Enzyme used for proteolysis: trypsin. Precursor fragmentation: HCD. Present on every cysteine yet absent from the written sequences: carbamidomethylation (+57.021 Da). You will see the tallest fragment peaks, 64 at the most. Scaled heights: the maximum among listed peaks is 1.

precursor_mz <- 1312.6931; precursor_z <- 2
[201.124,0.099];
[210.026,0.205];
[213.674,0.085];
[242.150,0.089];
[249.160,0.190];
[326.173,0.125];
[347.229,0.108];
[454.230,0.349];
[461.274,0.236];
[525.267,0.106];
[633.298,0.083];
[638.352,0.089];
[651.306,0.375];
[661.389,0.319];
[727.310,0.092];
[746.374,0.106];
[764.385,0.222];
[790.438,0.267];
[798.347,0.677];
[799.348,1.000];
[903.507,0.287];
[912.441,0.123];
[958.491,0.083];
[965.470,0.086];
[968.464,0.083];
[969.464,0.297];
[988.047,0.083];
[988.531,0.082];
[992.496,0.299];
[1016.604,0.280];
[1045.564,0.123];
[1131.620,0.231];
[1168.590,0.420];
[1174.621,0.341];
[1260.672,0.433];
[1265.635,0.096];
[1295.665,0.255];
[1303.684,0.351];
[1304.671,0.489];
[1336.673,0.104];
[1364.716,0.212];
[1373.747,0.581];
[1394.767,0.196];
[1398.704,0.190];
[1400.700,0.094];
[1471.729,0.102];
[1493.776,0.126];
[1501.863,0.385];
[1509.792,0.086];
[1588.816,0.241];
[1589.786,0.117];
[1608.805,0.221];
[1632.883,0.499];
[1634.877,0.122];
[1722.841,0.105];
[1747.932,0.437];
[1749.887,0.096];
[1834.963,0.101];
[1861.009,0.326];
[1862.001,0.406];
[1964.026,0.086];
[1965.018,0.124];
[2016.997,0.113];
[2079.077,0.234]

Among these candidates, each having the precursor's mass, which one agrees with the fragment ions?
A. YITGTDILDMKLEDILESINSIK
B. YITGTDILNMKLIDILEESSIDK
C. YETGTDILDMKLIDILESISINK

(A)
Matched fragment ions of the b and y series: 22 for A, 5 for B and 10 for C.

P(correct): 99%
Fragment annotation:
347.23 → y3
461.27 → y4
661.39 → y6
790.44 → y7
903.51 → y8
1016.60 → y9
1131.62 → y10
1260.67 → y11
1373.75 → y12
1501.86 → y13
1632.88 → y14
1747.93 → y15
1861.01 → y16
1174.62 → y21²⁺
651.31 → b6
764.39 → b7
992.50 → b9
1364.72 → b12
1493.78 → b13
1608.81 → b14
1834.96 → b16
1964.03 → b17
633.30 → b6-H2O
746.37 → b7-H2O
249.16 → a2
1303.68 → parent-H2O²⁺
201.12 → int. SI
1862.00 → y16 M+1
1965.02 → b17 M+1